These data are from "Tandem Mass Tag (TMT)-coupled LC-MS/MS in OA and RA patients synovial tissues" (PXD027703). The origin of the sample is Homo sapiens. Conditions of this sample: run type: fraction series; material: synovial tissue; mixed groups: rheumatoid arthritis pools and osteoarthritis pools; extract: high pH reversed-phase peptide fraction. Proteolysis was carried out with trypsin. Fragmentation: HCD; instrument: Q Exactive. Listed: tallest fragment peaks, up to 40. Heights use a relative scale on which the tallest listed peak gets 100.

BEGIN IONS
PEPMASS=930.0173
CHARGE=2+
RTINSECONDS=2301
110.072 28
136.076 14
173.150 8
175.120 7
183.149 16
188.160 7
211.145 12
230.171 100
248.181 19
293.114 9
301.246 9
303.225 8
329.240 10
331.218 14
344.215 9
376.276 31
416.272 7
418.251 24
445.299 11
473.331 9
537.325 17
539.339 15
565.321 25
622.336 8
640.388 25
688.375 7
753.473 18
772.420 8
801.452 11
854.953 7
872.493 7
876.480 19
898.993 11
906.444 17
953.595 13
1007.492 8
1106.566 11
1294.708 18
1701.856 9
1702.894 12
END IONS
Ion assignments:
- Y immonium, 136.076
- intact tag, 230.171
- a1, 303.225
- b1, 331.218
- y1, 376.276
- b2, 418.251
- a3, 537.325
- y2, 539.339
- b3, 565.321
- y3, 640.388
- y4, 753.473
- b6, 906.444
- y6, 953.595
- b7, 1007.492
- b8, 1106.566
- y9, 1294.708
Shortlist:
  (tmt)-TSFPEDTVITYK(tmt) (prob. 0.99)
Modified residues: a TMT 6/10/11-plex tag on the N-terminus and a TMT 6/10/11-plex tag on K12
Calculated mass: 1858.0130 Da
Cleavages seen: 9 of 11
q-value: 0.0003
Species: Homo sapiens